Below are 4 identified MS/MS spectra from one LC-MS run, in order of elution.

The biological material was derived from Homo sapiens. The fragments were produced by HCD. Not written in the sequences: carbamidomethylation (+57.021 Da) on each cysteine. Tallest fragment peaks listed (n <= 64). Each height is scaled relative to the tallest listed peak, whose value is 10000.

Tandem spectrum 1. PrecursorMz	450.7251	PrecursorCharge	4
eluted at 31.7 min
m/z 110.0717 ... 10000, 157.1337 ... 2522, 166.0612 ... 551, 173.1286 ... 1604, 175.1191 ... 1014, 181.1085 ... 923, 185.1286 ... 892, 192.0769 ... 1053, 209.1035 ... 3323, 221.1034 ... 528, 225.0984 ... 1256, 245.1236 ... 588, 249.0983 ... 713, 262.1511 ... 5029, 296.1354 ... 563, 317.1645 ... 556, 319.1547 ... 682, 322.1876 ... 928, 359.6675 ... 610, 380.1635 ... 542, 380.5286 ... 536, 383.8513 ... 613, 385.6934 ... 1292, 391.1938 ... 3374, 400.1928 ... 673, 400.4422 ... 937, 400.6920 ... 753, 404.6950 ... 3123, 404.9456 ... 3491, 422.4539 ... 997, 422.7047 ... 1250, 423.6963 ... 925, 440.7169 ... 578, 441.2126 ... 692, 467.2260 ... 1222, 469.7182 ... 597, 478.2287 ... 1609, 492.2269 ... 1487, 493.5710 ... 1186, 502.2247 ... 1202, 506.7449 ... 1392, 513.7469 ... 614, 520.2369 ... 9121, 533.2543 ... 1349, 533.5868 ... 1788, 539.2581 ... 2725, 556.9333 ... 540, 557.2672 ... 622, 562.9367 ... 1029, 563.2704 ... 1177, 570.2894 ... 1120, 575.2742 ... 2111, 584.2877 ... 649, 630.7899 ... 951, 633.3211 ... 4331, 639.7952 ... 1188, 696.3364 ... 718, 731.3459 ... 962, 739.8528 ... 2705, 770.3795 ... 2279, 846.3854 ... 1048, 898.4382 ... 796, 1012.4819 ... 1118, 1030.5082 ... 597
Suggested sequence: LAHSIEHNQHIEESR (0.99)
Calculated monoisotopic mass: 1798.8711 Da; Bonds covered: 14 of 14; Species: Homo sapiens
Marked peaks: 110.0717: immonium H, 520.2369: y4, 262.1511: y2, 633.3211: y5, 404.9456: y13^4+i, 391.1938: y3, 209.1035: internal AH, 404.6950: y13^4, 539.2581: y13^3, 739.8528: y12^2, 157.1337: a2, 770.3795: y6, 575.2742: y9^2, 506.7449: y8^2, 385.6934: y6^2, 225.0984: internal HS, 422.7047: y14^4+i, 467.2260: internal HSIE, 502.2247: y4-18, 639.7952: y10^2, 493.5710: y12^3, 563.2704: y14^3+i, 1012.4819: y8, 562.9367: y14^3, 175.1191: y1, 422.4539: y14^4, 731.3459: y12-17^2, 630.7899: y10-18^2, 322.1876: b3, 181.1085: internal AH-28, 185.1286: b2, 898.4382: y7, 696.3364: y11^2, 441.2126: y7-17^2, 584.2877: b10^2, 383.8513: y9^3, 1030.5082: b9, 245.1236: y2-17, 440.7169: y7-18^2, 296.1354: internal AHS, 317.1645: y5^2

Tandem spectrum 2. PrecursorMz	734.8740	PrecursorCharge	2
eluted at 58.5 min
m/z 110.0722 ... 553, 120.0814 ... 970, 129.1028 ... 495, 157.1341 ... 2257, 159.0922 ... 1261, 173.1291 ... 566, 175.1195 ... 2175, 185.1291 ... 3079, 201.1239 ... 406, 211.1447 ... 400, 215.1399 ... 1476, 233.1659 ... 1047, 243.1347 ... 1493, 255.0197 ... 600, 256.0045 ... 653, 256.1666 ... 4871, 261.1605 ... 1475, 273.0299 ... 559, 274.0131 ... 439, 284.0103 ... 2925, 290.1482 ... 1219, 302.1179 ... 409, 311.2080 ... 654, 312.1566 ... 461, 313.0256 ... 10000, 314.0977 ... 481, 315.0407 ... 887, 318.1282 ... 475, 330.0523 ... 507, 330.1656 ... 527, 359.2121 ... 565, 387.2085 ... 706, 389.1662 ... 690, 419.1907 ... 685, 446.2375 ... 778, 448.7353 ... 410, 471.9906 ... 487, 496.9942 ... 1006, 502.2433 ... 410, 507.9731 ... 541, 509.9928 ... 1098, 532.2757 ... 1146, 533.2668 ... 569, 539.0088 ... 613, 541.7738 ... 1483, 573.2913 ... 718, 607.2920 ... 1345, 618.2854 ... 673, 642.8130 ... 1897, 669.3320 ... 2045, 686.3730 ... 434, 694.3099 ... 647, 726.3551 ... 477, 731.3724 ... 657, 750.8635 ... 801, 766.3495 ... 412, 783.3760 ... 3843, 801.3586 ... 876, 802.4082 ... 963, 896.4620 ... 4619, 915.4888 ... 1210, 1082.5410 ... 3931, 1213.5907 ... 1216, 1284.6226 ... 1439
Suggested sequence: ALAMWLNHLEDR (0.99)
Calculated monoisotopic mass: 1467.7293 Da; Bonds covered: 10 of 11; Species: Homo sapiens
Marked peaks: 256.1666: b3, 896.4620: y7, 1082.5410: y8, 783.3760: y6, 185.1291: b2, 157.1341: a2, 175.1195: y1, 669.3320: y5, 642.8130: y10^2, 243.1347: internal LE, 541.7738: y8^2, 215.1399: internal LE-28, 1284.6226: y10, 607.2920: y9^2, 159.0922: immonium W, 290.1482: y2, 1213.5907: y9, 532.2757: y4, 573.2913: b5, 387.2085: b4, 389.1662: internal AMW, 419.1907: y3, 533.2668: y8-17^2, 359.2121: a4, 110.0722: immonium H, 726.3551: prec-17^2, 318.1282: internal MW, 686.3730: b6, 766.3495: y6-17, 448.7353: y7^2

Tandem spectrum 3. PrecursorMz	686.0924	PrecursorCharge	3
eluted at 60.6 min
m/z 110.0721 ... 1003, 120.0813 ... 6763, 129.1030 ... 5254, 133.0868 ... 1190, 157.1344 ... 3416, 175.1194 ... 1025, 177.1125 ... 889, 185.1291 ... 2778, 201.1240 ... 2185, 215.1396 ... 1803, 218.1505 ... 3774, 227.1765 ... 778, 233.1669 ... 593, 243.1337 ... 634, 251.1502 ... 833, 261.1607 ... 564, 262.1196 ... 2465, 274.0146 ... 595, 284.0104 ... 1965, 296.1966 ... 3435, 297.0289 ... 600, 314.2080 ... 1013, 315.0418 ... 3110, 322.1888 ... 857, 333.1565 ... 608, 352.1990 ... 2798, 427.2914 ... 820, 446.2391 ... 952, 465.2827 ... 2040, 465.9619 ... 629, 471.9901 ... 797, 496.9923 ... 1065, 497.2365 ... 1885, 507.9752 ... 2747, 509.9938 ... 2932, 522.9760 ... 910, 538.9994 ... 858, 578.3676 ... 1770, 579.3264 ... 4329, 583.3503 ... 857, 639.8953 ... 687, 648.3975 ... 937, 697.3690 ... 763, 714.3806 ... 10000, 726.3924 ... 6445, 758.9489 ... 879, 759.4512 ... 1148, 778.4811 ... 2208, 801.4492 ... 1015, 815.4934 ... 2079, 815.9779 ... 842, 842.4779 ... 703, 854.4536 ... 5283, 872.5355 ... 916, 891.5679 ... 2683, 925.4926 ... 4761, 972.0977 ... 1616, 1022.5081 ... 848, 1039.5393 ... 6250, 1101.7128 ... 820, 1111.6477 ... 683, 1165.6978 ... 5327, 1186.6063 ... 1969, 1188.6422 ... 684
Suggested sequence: ISLLLTHLPLLKPGNLDAK (0.99)
Calculated monoisotopic mass: 2055.2456 Da; Bonds covered: 11 of 18; Species: Homo sapiens
Marked peaks: 714.3806: y7, 1165.6978: y11, 129.1030: y1-18, 218.1505: y2, 296.1966: b3-18, 352.1990: internal LTH, 891.5679: b8, 778.4811: b7, 201.1240: b2, 815.4934: y15^2, 465.2827: internal LLTH, 497.2365: internal PGNLD, 972.0977: y18^2, 759.4512: y14^2+i, 314.2080: b3, 110.0721: immonium H, 648.3975: y18^3, 758.9489: y14^2, 583.3503: y11^2, 427.2914: b4, 1101.7128: b10, 842.4779: y8, 639.8953: y12^2

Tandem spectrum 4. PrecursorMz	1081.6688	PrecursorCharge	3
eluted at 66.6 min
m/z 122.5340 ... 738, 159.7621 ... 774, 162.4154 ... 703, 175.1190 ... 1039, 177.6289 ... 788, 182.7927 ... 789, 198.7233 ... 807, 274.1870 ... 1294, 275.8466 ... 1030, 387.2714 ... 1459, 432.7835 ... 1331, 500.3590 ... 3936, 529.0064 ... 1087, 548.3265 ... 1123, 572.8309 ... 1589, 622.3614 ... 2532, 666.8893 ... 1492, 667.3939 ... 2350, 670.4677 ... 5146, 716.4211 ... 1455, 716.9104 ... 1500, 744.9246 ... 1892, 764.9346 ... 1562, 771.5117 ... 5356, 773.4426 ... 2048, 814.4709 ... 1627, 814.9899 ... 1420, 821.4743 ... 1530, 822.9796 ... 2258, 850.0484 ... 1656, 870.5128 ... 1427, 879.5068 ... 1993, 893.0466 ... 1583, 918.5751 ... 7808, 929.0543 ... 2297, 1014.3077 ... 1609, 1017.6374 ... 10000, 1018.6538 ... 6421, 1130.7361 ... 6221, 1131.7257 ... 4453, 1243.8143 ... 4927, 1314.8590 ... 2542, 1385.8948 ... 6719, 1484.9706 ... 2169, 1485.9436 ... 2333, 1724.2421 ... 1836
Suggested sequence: ALQAHVLGGTLTVAVGGVLVAALLVFTVALLVR picked at isotope +1 (0.90)
Calculated monoisotopic mass: 3240.9690 Da; Bonds covered: 18 of 32; Species: Homo sapiens
Marked peaks: 1017.6374: y9, 918.5751: y8, 1385.8948: y13, 1130.7361: y10, 771.5117: y7, 670.4677: y6, 1243.8143: y11, 500.3590: y4, 1314.8590: y12, 622.3614: b13-18^2, 667.3939: b14^2+i, 929.0543: b20^2, 822.9796: b18^2, 1484.9706: y14, 773.4426: b17^2, 879.5068: b19^2, 744.9246: b16^2, 814.4709: b18-17^2, 572.8309: b12-18^2, 764.9346: b17-17^2, 666.8893: b14^2, 387.2714: y3, 716.4211: b15^2, 870.5128: b19-18^2, 274.1870: y2, 175.1190: y1